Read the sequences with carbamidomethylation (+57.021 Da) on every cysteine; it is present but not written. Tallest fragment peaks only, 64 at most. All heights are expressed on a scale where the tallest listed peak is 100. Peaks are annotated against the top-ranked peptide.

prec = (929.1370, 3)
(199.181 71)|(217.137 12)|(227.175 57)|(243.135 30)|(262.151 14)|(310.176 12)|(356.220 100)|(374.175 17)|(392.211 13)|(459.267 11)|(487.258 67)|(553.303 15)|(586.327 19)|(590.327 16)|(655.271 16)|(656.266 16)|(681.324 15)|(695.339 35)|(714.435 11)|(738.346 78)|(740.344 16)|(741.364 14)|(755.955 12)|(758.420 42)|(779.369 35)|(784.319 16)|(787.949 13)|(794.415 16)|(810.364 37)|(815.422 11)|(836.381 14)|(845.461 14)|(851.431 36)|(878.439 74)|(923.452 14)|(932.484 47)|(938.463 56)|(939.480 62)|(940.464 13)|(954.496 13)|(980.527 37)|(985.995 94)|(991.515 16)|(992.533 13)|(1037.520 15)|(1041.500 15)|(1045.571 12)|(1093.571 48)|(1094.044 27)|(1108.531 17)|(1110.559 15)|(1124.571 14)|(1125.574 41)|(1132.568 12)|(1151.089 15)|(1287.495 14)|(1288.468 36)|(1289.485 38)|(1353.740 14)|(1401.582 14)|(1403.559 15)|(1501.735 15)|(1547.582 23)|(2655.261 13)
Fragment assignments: 310.176 is y2; 586.327 is y4; 794.415 is y6; 980.527 is y8; 1501.735 is y12; 985.995 is y17^2; 227.175 is b2; 356.220 is b3; 487.258 is b4; 815.422 is b7; 1041.500 is y18-17^2; 2655.261 is y23-17; 1110.559 is b10-18; 199.181 is a2; 923.452 is parent-17^3; 374.175 is internal-LEM
Candidates:
- LLEMISQPESGVM[Oxidation]NFLSVAHYLYK (90%)
Mods: oxidation on M13
Chemical formula: C127H197N29O37S2
Precursor error: +0.9 ppm
Share of listed intensity explained: 33%
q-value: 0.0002
Measured neutral mass: 2784.389 Da

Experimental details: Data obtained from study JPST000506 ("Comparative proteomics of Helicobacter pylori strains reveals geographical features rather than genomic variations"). Sample conditions: organism: Helicobacter pylori. The protein sample was treated with trypsin for digestion.